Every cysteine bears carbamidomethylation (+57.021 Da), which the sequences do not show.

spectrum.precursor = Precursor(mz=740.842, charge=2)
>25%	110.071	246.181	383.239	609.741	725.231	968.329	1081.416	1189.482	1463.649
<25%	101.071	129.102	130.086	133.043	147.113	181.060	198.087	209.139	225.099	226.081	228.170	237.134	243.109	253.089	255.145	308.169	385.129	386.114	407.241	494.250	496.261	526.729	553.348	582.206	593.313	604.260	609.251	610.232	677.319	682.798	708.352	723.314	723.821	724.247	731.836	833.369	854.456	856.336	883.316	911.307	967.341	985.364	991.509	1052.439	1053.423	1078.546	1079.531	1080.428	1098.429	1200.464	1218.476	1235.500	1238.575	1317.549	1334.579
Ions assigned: [(101.07, "a1+"), (110.07, "immonium H"), (129.10, "y1-H2O+"), (130.09, "y1-NH3+"), (133.04, "immonium C(cam)"), (147.11, "y1+"), (209.14, "int. HV-CO"), (225.10, "b2-H2O+"), (226.08, "b2-NH3+"), (228.17, "y2-H2O+"), (237.13, "int. HV"), (243.11, "b2+"), (246.18, "y2+"), (308.17, "int. GIH"), (383.24, "y3+"), (385.13, "b3-H2O+"), (386.11, "b3-NH3+"), (407.24, "int. GIHV"), (494.25, "int. WGIH"), (496.26, "y8++"), (553.35, "y5+"), (609.25, "b10-H2O++"), (609.74, "b10-NH3++"), (724.25, "b6-H2O+"), (725.23, "b6-NH3+"), (731.84, "parent-H2O++"), (854.46, "y7+"), (911.31, "b7-NH3+"), (967.34, "b8-H2O+"), (968.33, "b8-NH3+"), (985.36, "b8+"), (991.51, "y8+"), (1078.55, "y9+"), (1080.43, "b9-H2O+"), (1081.42, "b9-NH3+"), (1098.43, "b9+"), (1218.48, "b10-NH3+"), (1235.50, "b10+"), (1238.58, "y10+"), (1317.55, "b11-NH3+"), (1334.58, "b11+")]
Candidate: QNCSHDWGIHVK (prob. 99%)
Modified residues: only the fixed ones | Formula: C63H93N21O19S | Calculated mass: 1479.6677 Da | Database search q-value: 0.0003

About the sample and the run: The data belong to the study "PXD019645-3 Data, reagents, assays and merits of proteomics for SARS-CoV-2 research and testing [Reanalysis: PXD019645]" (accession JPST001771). Recorded for this sample: material: cells. Digested with trypsin. Note that the instrument was Orbitrap Fusion Lumos.